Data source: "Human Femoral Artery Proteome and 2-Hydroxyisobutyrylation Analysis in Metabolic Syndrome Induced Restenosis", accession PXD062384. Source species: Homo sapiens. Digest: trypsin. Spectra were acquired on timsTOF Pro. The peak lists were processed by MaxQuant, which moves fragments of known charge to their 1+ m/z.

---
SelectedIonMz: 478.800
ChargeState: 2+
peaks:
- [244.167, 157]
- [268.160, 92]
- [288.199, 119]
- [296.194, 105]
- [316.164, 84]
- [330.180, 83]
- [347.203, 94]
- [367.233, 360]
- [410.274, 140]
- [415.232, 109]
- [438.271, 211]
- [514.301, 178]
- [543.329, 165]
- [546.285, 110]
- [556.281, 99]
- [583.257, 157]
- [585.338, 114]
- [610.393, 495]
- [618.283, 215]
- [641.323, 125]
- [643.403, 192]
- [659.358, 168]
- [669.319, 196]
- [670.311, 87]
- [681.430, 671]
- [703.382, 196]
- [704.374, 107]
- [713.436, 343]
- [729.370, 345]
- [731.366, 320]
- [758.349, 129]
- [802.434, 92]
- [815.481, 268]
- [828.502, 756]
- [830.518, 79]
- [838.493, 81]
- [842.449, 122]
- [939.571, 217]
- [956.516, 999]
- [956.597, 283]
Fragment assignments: y2 (244.17) | y6 (610.39) | y7 (681.43) | y8 (828.50) | b5 (543.33) | b7 (713.44) | b3-NH3 (330.18) | parent (956.60) | internal FAP (316.16) | internal APVV (367.23) | internal FAPV (415.23)
Shortlist:
1. KFAPVVAPK, very high
Formula: C47H77N11O10; Share of listed intensity explained: 40%; Backbone bonds with an ion: 5 of 8; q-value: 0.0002; Source protein: Lipoma-preferred partner (LPP, Q93052); Protein positions: 44-52; Precursor neutral mass: 955.585 Da